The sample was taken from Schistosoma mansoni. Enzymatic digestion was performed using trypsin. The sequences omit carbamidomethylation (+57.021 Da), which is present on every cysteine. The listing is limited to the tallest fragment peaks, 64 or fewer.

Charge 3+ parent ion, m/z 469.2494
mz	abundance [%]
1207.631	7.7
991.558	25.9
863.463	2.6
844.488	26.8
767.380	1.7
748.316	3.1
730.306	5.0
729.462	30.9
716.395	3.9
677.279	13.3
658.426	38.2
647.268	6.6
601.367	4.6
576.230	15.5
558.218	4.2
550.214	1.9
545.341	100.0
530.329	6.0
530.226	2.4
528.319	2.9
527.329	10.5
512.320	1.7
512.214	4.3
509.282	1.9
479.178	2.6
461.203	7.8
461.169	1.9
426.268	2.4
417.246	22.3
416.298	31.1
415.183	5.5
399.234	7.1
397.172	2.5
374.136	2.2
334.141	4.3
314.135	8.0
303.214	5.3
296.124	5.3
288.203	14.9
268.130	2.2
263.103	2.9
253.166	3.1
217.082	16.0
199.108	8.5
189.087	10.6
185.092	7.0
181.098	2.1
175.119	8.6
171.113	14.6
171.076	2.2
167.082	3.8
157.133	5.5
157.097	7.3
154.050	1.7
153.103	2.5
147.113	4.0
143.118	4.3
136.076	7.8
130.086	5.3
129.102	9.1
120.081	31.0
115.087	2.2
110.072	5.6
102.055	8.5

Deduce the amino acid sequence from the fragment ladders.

Precursor at m/z 469.2494 and 3+, hence neutral mass 1404.726 Da.

Reading the y ions from the C-terminus, with water plus a proton (19.018) as the start:
y1 147.113: +128.095 = K
y2 303.214: +156.101 = R
y3 416.298: +113.084 = L/I
y4 545.341: +129.043 = E
y5 658.426: +113.085 = L/I
y6 729.462: +71.036 = A
y7 844.488: +115.026 = D
y8 991.558: +147.070 = F
y10 1207.631: +216.073 = a gap that could be D + T, or E + S
From the final y ion to the whole peptide (MH+): 198.10 = a gap that could be P + T

b series, read from the N-terminus, starting from a proton (1.007):
b2 199.108: +198.101 = a gap that could be P + T
b4 415.183: +216.075 = a gap that could be D + T, or E + S
b6 677.279: +262.096 = a gap that could be D + F, or M + M
b7 748.316: +71.037 = A

From these steps alone: [198.101 Da][216.075 Da]FDALELRK. Each L may be isoleucine.

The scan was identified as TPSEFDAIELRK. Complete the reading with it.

Gap 198.101 -> TP (198.100)
Gap 216.075 -> SE (216.075)
Calculated mass 1404.725 Da; observed 1404.726 Da.

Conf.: confident, 99%
Peak labels:
147.11,y1 +K
303.21,y2 +R
416.30,y3 +L
545.34,y4 +E
658.43,y5 +I
729.46,y6 +A
844.49,y7 +D
991.56,y8 +F
1207.63,y10 +SE
199.11,b2 +TP
415.18,b4 +SE
677.28,b6 +FD
748.32,b7 +A
129.10,y1-H2O
130.09,y1-NH3
527.33,y4-H2O
528.32,y4-NH3
181.10,b2-H2O
268.13,b3-H2O
397.17,b4-H2O
730.31,b7-H2O
171.11,a2
157.10,internal PS-CO
167.08,internal PS-H2O
185.09,internal PS
189.09,internal SE-CO
217.08,internal SE
263.10,internal FD
296.12,internal PSE-H2O
314.14,internal PSE
334.14,internal FDA
399.23,internal ELR
461.20,internal PSEF
479.18,internal SEFD
512.32,internal IELR
576.23,internal PSEFD
647.27,internal PSEFDA
102.06,immonium E
120.08,immonium F